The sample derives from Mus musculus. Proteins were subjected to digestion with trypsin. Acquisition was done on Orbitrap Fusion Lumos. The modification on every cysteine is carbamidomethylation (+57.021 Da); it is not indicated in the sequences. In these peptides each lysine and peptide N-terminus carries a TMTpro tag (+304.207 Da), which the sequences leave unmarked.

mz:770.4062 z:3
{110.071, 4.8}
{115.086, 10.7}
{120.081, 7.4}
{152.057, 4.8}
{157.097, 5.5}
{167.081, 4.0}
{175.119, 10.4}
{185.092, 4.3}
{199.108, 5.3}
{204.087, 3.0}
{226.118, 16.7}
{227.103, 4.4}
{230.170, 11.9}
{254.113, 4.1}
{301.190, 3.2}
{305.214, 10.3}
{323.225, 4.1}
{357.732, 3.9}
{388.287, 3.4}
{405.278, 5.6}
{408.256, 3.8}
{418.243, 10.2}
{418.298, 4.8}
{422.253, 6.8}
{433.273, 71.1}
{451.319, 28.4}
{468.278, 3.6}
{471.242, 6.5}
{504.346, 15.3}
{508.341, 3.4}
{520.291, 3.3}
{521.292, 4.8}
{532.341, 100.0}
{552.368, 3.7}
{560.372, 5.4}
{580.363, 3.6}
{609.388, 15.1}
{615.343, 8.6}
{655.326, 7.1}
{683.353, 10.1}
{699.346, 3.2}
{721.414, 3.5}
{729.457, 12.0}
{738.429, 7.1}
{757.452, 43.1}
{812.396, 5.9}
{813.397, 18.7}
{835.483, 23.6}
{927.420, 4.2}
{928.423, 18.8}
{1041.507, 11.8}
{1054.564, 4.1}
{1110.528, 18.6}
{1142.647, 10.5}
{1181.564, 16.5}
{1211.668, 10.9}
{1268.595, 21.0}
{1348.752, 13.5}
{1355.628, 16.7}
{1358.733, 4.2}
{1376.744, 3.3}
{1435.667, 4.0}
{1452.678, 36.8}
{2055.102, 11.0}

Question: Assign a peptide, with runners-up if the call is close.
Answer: RAS(ph)LEIGESFPEGTK
Confidence: 0.99

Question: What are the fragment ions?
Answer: 120.081 (imm F) | 301.190 (b3-98^2) | 305.214 (tag ion) | 357.732 (b4-98^2) | 418.243 (y5^2) | 422.253 (b5-98^2) | 451.319 (y1) | 471.242 (b5^2) | 552.368 (y2) | 609.388 (y3) | 615.343 (b9-98^2) | 655.326 (b9-18^2) | 699.346 (b3) | 738.429 (y4) | 835.483 (y5) | 1054.564 (b6) | 1142.647 (b8-98) | 1376.744 (b10-98)

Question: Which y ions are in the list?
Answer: y1, y2, y3, y4 and y5.

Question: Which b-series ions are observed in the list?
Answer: b3, b5 and b6.

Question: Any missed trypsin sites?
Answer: Total missed: 1 (after R1).